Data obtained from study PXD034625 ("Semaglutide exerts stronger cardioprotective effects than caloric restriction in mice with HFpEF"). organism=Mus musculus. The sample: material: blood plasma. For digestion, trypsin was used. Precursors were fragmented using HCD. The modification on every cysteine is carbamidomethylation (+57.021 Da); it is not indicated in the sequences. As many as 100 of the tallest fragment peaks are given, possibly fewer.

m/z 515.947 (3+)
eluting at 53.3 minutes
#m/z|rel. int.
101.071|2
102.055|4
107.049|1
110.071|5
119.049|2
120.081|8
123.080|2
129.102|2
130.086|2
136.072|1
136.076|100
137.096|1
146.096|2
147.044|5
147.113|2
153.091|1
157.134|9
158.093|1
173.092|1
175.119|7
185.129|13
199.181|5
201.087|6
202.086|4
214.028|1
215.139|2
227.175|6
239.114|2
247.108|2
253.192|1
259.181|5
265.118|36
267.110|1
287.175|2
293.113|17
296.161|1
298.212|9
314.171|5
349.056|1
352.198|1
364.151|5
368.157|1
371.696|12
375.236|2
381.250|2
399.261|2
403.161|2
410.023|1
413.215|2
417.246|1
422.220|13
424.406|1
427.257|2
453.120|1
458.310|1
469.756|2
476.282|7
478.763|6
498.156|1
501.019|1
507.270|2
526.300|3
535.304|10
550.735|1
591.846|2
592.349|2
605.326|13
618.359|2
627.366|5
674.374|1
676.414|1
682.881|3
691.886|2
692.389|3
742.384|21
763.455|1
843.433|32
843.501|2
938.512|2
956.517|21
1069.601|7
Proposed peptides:
1. YEALLLTHETSIR (99%)
Elemental formula: C69H112N18O22 | Monoisotopic mass: 1544.8199 Da | Taxon: Mus musculus
Peak assignments:
* 102.055 = immonium E
* 110.071 = immonium H
* 136.076 = immonium Y
* 157.134 = int AL-CO
* 158.093 = y(1)-NH3
* 173.092 = int EA-CO
* 175.119 = y(1)
* 185.129 = int AL
* 199.181 = int LL-CO
* 201.087 = int EA
* 215.139 = int LT
* 227.175 = int LL
* 239.114 = int TH
* 265.118 = a(2)
* 267.110 = int HE
* 293.113 = b(2)
* 296.161 = int EAL-H2O
* 298.212 = int ALL
* 314.171 = int EAL
* 352.198 = int LTH
* 364.151 = b(3)
* 368.157 = int THE
* 371.696 = y(6) 2+
* 375.236 = y(3)
* 413.215 = y(7)-H2O 2+
* 422.220 = y(7) 2+
* 427.257 = int EALL
* 469.756 = y(8)-H2O 2+
* 476.282 = y(4)
* 478.763 = y(8) 2+
* 526.300 = y(9)-H2O 2+
* 535.304 = y(9) 2+
* 591.846 = y(10) 2+
* 592.349 = y(10) 2+ isotope
* 605.326 = y(5)
* 618.359 = y(11)-H2O 2+
* 627.366 = y(11) 2+
* 682.881 = y(12)-H2O 2+
* 691.886 = y(12) 2+
* 692.389 = y(12) 2+ isotope
* 742.384 = y(6)
* 843.433 = y(7)
* 938.512 = y(8)-H2O
* 956.517 = y(8)
* 1069.601 = y(9)